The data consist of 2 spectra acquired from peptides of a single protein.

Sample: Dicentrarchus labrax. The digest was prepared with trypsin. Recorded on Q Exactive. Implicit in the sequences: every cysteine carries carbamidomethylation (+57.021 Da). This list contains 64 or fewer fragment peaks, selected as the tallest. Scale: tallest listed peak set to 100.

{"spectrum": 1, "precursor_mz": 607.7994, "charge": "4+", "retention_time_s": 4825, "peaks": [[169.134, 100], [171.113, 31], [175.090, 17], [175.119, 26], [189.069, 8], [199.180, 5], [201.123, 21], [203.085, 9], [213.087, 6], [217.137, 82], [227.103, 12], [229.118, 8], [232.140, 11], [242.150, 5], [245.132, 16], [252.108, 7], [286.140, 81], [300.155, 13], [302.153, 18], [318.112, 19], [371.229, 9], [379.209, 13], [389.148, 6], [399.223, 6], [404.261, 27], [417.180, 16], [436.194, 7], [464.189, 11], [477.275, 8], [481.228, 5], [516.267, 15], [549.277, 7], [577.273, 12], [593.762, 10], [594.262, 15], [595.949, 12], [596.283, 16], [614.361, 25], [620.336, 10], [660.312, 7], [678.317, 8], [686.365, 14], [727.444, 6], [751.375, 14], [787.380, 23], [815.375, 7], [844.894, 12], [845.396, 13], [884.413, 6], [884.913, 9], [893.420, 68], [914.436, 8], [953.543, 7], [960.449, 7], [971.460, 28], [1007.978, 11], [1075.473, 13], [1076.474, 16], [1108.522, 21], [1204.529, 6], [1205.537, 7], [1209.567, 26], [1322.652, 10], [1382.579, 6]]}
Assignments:
- 175.119: y1
- 404.261: y3
- 620.336: y5
- 751.375: y6
- 914.436: y7
- 971.460: y8
- 1108.522: y9
- 1209.567: y10
- 1322.652: y11
- 787.380: y14²⁺
- 844.894: y15²⁺
- 893.420: y16²⁺
- 595.949: y16³⁺
- 245.132: b2
- 302.153: b3
- 596.283: y10-H2O²⁺
- 884.413: y16-H2O²⁺
- 884.913: y16-NH3²⁺
- 217.137: a2
- 171.113: int GL
- 189.069: int MG
- 201.123: int LD-CO
- 213.087: int PD
- 229.118: int LD
- 252.108: int GGH
- 286.140: int GLD
- 399.223: int GLDL
- 417.180: int MGLD
- 464.189: int PDGGH
- 577.273: int PDGGHL
- 845.396: y15²⁺ iso1
What it could be:
- IMGLDLPDGGHLTHGYMTDTKR (almost certain, 99%)

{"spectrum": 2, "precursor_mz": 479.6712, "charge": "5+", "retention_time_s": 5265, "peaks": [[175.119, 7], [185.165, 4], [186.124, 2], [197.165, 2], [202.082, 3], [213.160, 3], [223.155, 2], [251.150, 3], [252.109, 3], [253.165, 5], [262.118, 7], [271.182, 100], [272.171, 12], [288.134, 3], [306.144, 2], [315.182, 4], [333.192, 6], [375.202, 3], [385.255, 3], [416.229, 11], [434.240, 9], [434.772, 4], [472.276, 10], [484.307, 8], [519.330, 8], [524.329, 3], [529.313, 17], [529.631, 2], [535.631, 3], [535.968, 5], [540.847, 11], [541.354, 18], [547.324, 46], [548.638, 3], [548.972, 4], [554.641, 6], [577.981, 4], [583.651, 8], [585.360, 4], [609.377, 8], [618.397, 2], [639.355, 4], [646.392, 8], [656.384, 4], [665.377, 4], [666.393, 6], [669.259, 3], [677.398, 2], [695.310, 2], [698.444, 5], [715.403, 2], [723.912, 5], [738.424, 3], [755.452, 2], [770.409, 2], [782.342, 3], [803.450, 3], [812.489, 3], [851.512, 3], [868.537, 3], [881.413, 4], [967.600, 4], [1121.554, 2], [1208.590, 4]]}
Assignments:
- 175.119: y1
- 272.171: y2
- 541.354: y4
- 271.182: y4²⁺
- 656.384: y5
- 755.452: y6
- 868.537: y7
- 434.772: y7²⁺
- 967.600: y8
- 484.307: y8²⁺
- 540.847: y9²⁺
- 609.377: y10²⁺
- 666.393: y11²⁺
- 723.912: y12²⁺
- 535.631: y14³⁺
- 554.641: y15³⁺
- 583.651: y16³⁺
- 186.124: b2
- 333.192: b3
- 434.240: b4
- 547.324: b5
- 646.392: b6
- 524.329: y4-NH3
- 639.355: y5-NH3
- 738.424: y6-NH3
- 851.512: y7-NH3
- 315.182: b3-H2O
- 416.229: b4-H2O
- 529.313: b5-H2O
- 519.330: a5
- 618.397: a6
- 185.165: int LV-CO
- 202.082: int SGG
- 213.160: int LV
- 223.155: int HL-CO
- 251.150: int HL
- 252.109: int NH
- 288.134: int GFT-H2O
- 306.144: int GFT
- 535.968: y14³⁺ iso1
What it could be:
- KGFTLVSGGTDNHLVLVDLRPR (almost certain, 99%)

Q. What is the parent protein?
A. glycine hydroxymethyltransferase (LOC127377667, A0A8C4H5R4).

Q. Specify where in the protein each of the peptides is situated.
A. IMGLDLPDGGHLTHGYMTDTKR (191-212), KGFTLVSGGTDNHLVLVDLRPR (397-418).

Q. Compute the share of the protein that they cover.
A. Of the 533 residues in the protein, the peptides cover 44, or 8%.